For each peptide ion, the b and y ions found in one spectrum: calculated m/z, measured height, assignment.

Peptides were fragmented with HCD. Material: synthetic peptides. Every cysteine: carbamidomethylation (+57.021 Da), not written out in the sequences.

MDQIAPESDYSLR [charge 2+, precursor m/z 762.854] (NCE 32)
175.119 = 50 y1
247.075 = 80 b2
375.133 = 440 b3
375.235 = 20 y3
483.730 = 50 y8²⁺
488.217 = 80 b4
519.249 = 10 y9²⁺
538.298 = 140 y4
559.254 = 40 b5
653.325 = 10 y5
740.357 = 80 y6
869.400 = 30 y7
966.453 = 999 y8
1037.490 = 490 y9
1150.574 = 120 y10
1237.504 = 10 b11

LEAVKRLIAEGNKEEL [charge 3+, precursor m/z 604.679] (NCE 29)
132.102 = 148 y1
243.134 = 974 b2
261.145 = 62 y2
314.171 = 247 b3
349.221 = 37 b6²⁺
390.187 = 25 y3
405.763 = 37 b7²⁺
413.239 = 25 b4
462.305 = 99 b8²⁺
497.824 = 37 b9²⁺
562.345 = 74 b10²⁺
590.856 = 123 b11²⁺
632.325 = 25 y5
636.351 = 99 y11²⁺
647.878 = 173 b12²⁺
689.346 = 99 y6
700.399 = 259 y12²⁺
711.925 = 197 b13²⁺
749.933 = 271 y13²⁺
776.446 = 321 b14²⁺
785.452 = 999 y14²⁺
810.520 = 49 b7
818.389 = 62 y7
840.968 = 160 b15²⁺
849.973 = 345 y15²⁺
889.426 = 160 y8
923.604 = 37 b8
994.641 = 12 b9
1002.510 = 25 y9
1180.705 = 25 b11

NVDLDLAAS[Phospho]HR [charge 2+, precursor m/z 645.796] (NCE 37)
175.119 = 719 y1
214.119 = 999 b2
311.129 = 110 y5²⁺
312.178 = 270 y2
329.146 = 599 b3
621.250 = 110 y5
849.361 = 120 y7
962.445 = 250 y8

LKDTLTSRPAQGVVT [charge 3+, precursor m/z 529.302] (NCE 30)
120.066 = 559 y1
219.134 = 300 y2
242.186 = 120 b2
357.213 = 80 b3
458.261 = 70 b4
542.311 = 30 b10²⁺
571.345 = 60 b5
606.341 = 110 b11²⁺
634.852 = 999 b12²⁺
672.393 = 20 b6
684.386 = 959 b13²⁺
733.920 = 230 b14²⁺
915.526 = 30 b8
1083.616 = 10 b10
1268.696 = 20 b12
1367.764 = 20 b13